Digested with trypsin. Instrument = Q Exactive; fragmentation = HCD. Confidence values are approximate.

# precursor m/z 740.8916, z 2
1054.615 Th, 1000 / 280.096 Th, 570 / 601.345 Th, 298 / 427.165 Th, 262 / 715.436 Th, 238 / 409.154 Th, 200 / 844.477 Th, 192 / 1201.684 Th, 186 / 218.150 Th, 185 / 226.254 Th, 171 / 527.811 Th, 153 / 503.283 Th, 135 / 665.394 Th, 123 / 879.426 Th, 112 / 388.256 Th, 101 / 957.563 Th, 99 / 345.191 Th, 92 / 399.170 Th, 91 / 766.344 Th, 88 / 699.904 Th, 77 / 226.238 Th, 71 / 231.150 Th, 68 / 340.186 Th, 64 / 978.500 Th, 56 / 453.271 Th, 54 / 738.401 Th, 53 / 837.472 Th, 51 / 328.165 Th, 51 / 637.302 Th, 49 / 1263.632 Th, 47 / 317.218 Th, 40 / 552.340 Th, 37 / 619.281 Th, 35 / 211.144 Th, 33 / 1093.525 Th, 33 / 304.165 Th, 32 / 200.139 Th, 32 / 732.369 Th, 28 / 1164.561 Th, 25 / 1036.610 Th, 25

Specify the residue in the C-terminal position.
Lysine, i.e. K.

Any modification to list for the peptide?
Reportable modification: yes; trioxidation on C1.

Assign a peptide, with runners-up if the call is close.
C(triox)KFPLEIVDAVAK (confidence 90%)

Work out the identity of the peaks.
y2-H2O = 200.139 | int PL = 211.144 | y2 = 218.150 | b2 = 280.096 | y3 = 317.218 | int PLE = 340.186 | y4 = 388.256 | a3 = 399.170 | b3-H2O = 409.154 | b3 = 427.165 | int PLEI = 453.271 | y5 = 503.283 | y10++ = 527.811 | int PLEIV = 552.340 | y11++ = 601.345 | b5 = 637.302 | y12++ = 665.394 | y7 = 715.436 | b6 = 766.344 | y8 = 844.477 | b7 = 879.426 | y9 = 957.563 | b8 = 978.500 | y10-H2O = 1036.610 | y10 = 1054.615 | b9 = 1093.525 | b10 = 1164.561 | y11 = 1201.684 | b11 = 1263.632

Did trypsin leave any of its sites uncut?
Yes, 1; the enzyme did not cut after K2.

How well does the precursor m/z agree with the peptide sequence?
Calculated m/z: 740.8894; error: +2.9 ppm.

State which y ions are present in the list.
y2, y3, y4, y5, y7, y8, y9, y10, y11 and y12.